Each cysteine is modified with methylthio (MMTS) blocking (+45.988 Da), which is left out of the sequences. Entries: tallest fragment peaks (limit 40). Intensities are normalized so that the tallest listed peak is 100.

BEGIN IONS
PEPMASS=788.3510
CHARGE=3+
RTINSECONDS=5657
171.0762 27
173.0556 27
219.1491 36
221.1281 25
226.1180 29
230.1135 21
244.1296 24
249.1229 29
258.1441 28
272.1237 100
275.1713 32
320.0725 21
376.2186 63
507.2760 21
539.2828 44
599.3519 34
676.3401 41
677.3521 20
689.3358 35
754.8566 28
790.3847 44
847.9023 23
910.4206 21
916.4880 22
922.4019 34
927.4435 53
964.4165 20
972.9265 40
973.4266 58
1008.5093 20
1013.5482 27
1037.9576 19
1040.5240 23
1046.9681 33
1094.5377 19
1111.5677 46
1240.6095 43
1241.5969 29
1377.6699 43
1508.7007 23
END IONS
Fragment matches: 173.0556 b2 | 221.1281 int. FT-CO | 230.1135 int. TQ | 244.1296 a3 | 249.1229 int. FT | 258.1441 y2-NH3 | 272.1237 b3 | 275.1713 y2 | 376.2186 y3 | 539.2828 y4 | 676.3401 y5 | 689.3358 y11++ | 754.8566 y12++ | 790.3847 y6 | 847.9023 y14++ | 910.4206 y7-NH3 | 922.4019 y15++ | 927.4435 y7 | 964.4165 y16-NH3++ | 972.9265 y16++ | 973.4266 y16++ isotope | 1037.9576 y17-NH3++ | 1040.5240 y8 | 1094.5377 y9-NH3 | 1111.5677 y9 | 1240.6095 y10 | 1377.6699 y11 | 1508.7007 y12
Sequence: GDVFTCSVMHEALHNHYTQK, confident, 99%
Chemical formula: C101H151N29O31S3
Theoretical neutral mass: 2362.0293 Da
Precursor error: +0.8 ppm
Backbone bonds with an ion: 16 of 19
Measured neutral mass: 2362.031 Da
Order taken from the database: G1-D2, S7-V8, Q19-K20

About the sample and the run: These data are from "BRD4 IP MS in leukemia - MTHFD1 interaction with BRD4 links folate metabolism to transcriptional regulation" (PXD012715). Sampled organism(s): Homo sapiens. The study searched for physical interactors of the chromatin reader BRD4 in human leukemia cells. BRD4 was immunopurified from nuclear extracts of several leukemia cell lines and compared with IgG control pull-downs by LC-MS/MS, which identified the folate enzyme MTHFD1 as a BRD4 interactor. Sample conditions: material: nuclear extract of leukemia cells; treatment: IgG control pull-down; extract: BRD4 immunopurification, on-bead digest. Digestion: trypsin. Spectra from Q Exactive, fragmentation method HCD.